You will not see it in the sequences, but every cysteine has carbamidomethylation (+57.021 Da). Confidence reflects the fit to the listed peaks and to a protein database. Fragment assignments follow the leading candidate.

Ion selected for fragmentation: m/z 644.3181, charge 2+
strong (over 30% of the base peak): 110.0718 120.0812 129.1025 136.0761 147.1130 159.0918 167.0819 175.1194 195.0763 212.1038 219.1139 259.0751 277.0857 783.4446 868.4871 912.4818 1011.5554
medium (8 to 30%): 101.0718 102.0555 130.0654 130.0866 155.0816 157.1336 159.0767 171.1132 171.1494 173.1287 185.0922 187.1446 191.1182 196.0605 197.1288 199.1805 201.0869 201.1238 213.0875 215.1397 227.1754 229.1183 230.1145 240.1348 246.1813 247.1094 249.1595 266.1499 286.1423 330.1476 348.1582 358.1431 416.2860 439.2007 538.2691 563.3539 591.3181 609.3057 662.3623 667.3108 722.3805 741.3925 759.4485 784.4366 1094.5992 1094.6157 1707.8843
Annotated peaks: y1 147.1130 | y2 246.1813 | y4 416.2860 | y5 563.3539 | y7 783.4446 | y8 912.4818 | y9 1011.5554 | b2 277.0857 | y1-H2O 129.1025 | y1-NH3 130.0866 | b2-CH4SO 213.0875 | b2-H2O 259.0751 | b3-H2O 358.1431 | a1 102.0555 | a3 348.1582 | internal VEG 286.1423 | internal GYFA 439.2007 | F immonium 120.0812 | Y immonium 136.0761
Leading candidate: EM(ox)VEGYFAVVK
Match confidence: 99%
Modifications: oxidation on M2
Elemental formula: C59H90N12O18S
Calculated mass: 1286.6217 Da
Error: -0.0 ppm
Cleavages seen: 7 of 10
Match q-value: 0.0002
Observed mass: 1286.622 Da

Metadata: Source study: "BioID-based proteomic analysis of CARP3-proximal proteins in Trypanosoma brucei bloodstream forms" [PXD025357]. Organism(s): Trypanosoma brucei. Digestion protease: trypsin. The data come from Q Exactive. The peak lists were processed by MaxQuant, which moves fragments of known charge to their 1+ m/z.